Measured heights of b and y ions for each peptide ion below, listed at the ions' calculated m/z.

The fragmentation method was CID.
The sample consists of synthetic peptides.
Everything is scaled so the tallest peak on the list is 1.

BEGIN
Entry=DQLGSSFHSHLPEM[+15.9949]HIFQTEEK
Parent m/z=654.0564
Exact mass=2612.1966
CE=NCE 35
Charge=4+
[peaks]
790.711  1.000 "y20³⁺"
753.016  0.833 "y19³⁺"
244.093  0.071 "b2"
734.009  0.063 "y18³⁺"
704.998  0.035 "y17³⁺"
781.373  0.031 "y6"
589.779  0.027 "y9²⁺"
357.177  0.026 "b3"
634.304  0.024 "y5"
780.023  0.022 "b20³⁺"
703.327  0.022 "b18³⁺"
611.618  0.020 "b16³⁺"
702.827  0.017 "y11²⁺"
860.381  0.016 "b15²⁺"
827.898  0.016 "y13²⁺"
605.286  0.015 "b11²⁺"
718.334  0.013 "b13²⁺"
759.369  0.012 "y12²⁺"
276.155  0.010 "y2"
581.279  0.010 "y14³⁺"
675.988  0.009 "y16³⁺"
871.414  0.009 "y14²⁺"
735.331  0.008 "b7"
573.923  0.008 "b15³⁺"
548.744  0.008 "b10²⁺"
552.268  0.007 "y13³⁺"
894.457  0.007 "y7"
872.390  0.007 "b8"
588.262  0.006 "b6"
414.198  0.005 "b4"
506.246  0.004 "y4"
506.582  0.004 "y12³⁺"
436.211  0.004 "b12³⁺"
436.536  0.004 "y10³⁺"
1031.516  0.003 "y8"
939.944  0.003 "y15²⁺"
501.230  0.002 "b5"
528.237  0.002 "b14³⁺"
516.261  0.002 "y8²⁺"
447.732  0.002 "y7²⁺"
1096.481  0.002 "b10"
990.457  0.002 "b17²⁺"
480.215  0.002 "b9²⁺"
959.422  0.002 "b9"
1013.478  0.002 "y16²⁺"
1054.486  0.002 "b18²⁺"
393.522  0.001 "y9³⁺"
391.190  0.001 "y6²⁺"
479.225  0.001 "b13³⁺"
1209.565  0.001 "b11"
405.198  0.001 "y3"
1105.010  0.001 "b19²⁺"
1100.510  0.001 "y18²⁺"
833.397  0.001 "y21³⁺"
1129.021  0.001 "y19²⁺"
1306.617  0.001 "b12"
1185.563  0.001 "y20²⁺"
203.103  0.001 "y3²⁺"
1719.754  0.001 "b15"
1249.592  0.001 "y21²⁺"
366.165  0.001 "b10³⁺"
END

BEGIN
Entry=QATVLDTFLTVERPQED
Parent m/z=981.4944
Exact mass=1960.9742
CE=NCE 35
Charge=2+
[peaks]
1474.790  1.000 "b13"
644.300  0.839 "y5"
773.342  0.818 "y6"
973.458  0.631 "y8"
488.199  0.627 "y4"
872.411  0.576 "y7"
1086.543  0.456 "y9"
1318.689  0.265 "b12"
1449.686  0.254 "y12"
1334.659  0.235 "y11"
1233.611  0.212 "y10"
914.976  0.200 "b16²⁺"
1562.770  0.167 "y13"
1090.578  0.124 "b10"
876.446  0.119 "b8"
850.454  0.102 "b15²⁺"
1189.646  0.090 "b11"
989.530  0.069 "b9"
628.330  0.054 "b6"
1661.838  0.048 "y14"
737.899  0.047 "b13²⁺"
729.378  0.046 "b7"
513.303  0.035 "b5"
1762.886  0.034 "y15"
831.423  0.032 "y14²⁺"
917.465  0.027 "y16²⁺"
400.219  0.019 "b4"
881.947  0.013 "y15²⁺"
786.425  0.013 "b14²⁺"
725.346  0.011 "y12²⁺"
391.146  0.010 "y3"
487.233  0.008 "y8²⁺"
667.833  0.006 "y11²⁺"
617.309  0.005 "y10²⁺"
1571.843  0.004 "b14"
301.151  0.003 "b3"
1699.901  0.001 "b15"
1833.923  0.001 "y16"
END

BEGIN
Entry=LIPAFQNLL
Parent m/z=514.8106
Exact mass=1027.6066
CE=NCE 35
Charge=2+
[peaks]
802.446  1.000 "y7"
542.334  0.933 "b5"
670.392  0.922 "b6"
487.287  0.891 "y4"
897.519  0.741 "b8"
359.229  0.522 "y3"
227.175  0.444 "b2"
784.435  0.420 "b7"
634.356  0.349 "y5"
395.265  0.228 "b4"
324.228  0.160 "b3"
245.186  0.105 "y2"
705.393  0.033 "y6"
END

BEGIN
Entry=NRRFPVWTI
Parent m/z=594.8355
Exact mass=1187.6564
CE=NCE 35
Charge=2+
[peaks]
529.288  1.000 "b8²⁺"
478.764  0.523 "b7²⁺"
574.321  0.254 "b4"
427.252  0.251 "b3"
385.725  0.202 "b6²⁺"
233.150  0.168 "y2"
271.151  0.142 "b2"
762.419  0.137 "y6"
615.350  0.136 "y5"
918.520  0.122 "y7"
419.229  0.098 "y3"
1057.569  0.038 "b8"
518.297  0.036 "y4"
770.442  0.029 "b6"
336.190  0.025 "b5²⁺"
287.664  0.023 "b4²⁺"
671.374  0.018 "b5"
1074.621  0.013 "y8"
956.521  0.012 "b7"
END

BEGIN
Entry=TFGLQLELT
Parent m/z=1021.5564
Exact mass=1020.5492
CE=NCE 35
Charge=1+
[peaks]
902.498  1.000 "b8"
789.414  0.336 "b7"
660.372  0.125 "b6"
547.287  0.062 "b5"
773.440  0.059 "y7"
603.335  0.027 "y5"
419.229  0.017 "b4"
920.509  0.012 "y8"
716.419  0.009 "y6"
306.145  0.004 "b3"
475.276  0.004 "y4"
362.192  0.001 "y3"
END

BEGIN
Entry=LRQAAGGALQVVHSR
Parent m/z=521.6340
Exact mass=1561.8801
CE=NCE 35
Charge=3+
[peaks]
725.405  1.000 "y6"
597.347  0.668 "y5"
498.278  0.635 "y4"
399.210  0.324 "y3"
419.748  0.293 "y7²⁺"
838.489  0.241 "y7"
363.206  0.199 "y6²⁺"
512.288  0.195 "y10²⁺"
483.778  0.182 "y9²⁺"
694.891  0.145 "b14²⁺"
651.375  0.124 "b13²⁺"
533.312  0.118 "b11²⁺"
966.548  0.114 "y9"
262.151  0.110 "y2"
654.368  0.097 "b7"
175.119  0.096 "y1"
455.267  0.085 "y8²⁺"
299.177  0.084 "y5²⁺"
200.109  0.074 "y3²⁺"
647.355  0.069 "y13²⁺"
249.643  0.068 "y4²⁺"
469.288  0.057 "b4"
582.846  0.049 "b12²⁺"
540.325  0.046 "b5"
1065.616  0.042 "b11"
270.192  0.026 "b2"
1164.685  0.026 "b12"
398.251  0.024 "b3"
327.688  0.021 "b7²⁺"
1165.644  0.020 "y12"
909.526  0.006 "y8"
235.148  0.004 "b4²⁺"
1301.744  0.001 "b13"
END

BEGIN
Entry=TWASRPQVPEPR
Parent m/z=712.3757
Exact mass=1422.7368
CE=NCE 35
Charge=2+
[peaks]
1152.580  1.000 "b10"
272.172  0.539 "y2"
822.447  0.220 "y7"
926.484  0.100 "b8"
602.305  0.098 "b5"
498.267  0.057 "y4"
597.336  0.024 "y5"
288.134  0.022 "b2"
827.416  0.017 "b7"
1249.632  0.015 "b11"
661.852  0.014 "y11²⁺"
1136.617  0.013 "y10"
1023.537  0.012 "b9"
359.171  0.012 "b3"
568.812  0.011 "y10²⁺"
625.320  0.010 "b11²⁺"
533.294  0.007 "y9²⁺"
489.778  0.007 "y8²⁺"
725.394  0.005 "y6"
699.357  0.005 "b6"
512.272  0.004 "b9²⁺"
1065.580  0.004 "y9"
446.203  0.003 "b4"
401.214  0.003 "y3"
414.212  0.003 "b7²⁺"
363.201  0.003 "y6²⁺"
411.727  0.002 "y7²⁺"
350.182  0.002 "b6²⁺"
978.548  0.001 "y8"
END